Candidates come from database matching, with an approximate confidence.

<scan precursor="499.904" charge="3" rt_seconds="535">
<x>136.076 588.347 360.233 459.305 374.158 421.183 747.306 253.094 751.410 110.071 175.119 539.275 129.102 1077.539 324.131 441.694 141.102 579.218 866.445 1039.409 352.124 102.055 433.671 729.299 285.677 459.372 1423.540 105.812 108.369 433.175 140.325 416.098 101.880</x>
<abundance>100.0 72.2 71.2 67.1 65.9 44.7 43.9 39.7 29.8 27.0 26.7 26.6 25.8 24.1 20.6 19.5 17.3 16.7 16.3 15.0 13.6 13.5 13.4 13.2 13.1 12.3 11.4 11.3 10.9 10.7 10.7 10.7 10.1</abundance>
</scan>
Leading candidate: PAHDPNDYEVGKR
Confidence in the match: very likely
Molecular formula: C64H96N20O22
Calculated monoisotopic mass: 1496.7008 Da
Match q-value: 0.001
From protein: Valine--tRNA ligase (valS, A0A4P9C404)
Protein positions: 278-290
Termini: one end was not made by the enzyme
Stretches of unproven order: P1-D4, P5-N6, G11-K12
Interpreted peaks:
y(1)+ +R: 175.12
y(3)+ +GK: 360.23
y(4)+ +V: 459.31
y(5)+ +E: 588.35
y(6)+ +Y: 751.41
y(7)+ +D: 866.45
y(9)+ +PN: 1077.54
y(9)++: 539.28
b(4)+: 421.18
b(7)+ +PND: 747.31
b(7)++: 374.16
b(9)+ +YE: 1039.41
y(5)-H2O++: 285.68
b(7)-H2O+: 729.30
a(2)+: 141.10
int. HD: 253.09
int. AHD: 324.13
imm E: 102.06
imm H: 110.07
imm Y: 136.08

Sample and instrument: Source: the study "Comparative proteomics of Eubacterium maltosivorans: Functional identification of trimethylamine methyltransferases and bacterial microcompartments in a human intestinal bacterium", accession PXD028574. Sample organism: Eubacterium maltosivorans. Experimental condition: material: cells; medium: basal medium with 2.5 g/L peptone and 2.5 g/L yeast extract; treatment: carnitine; dose: 20 mM; time: late exponential phase. Digestion of the proteins employed trypsin. How were the spectra acquired? On Orbitrap Exploris 480, using HCD.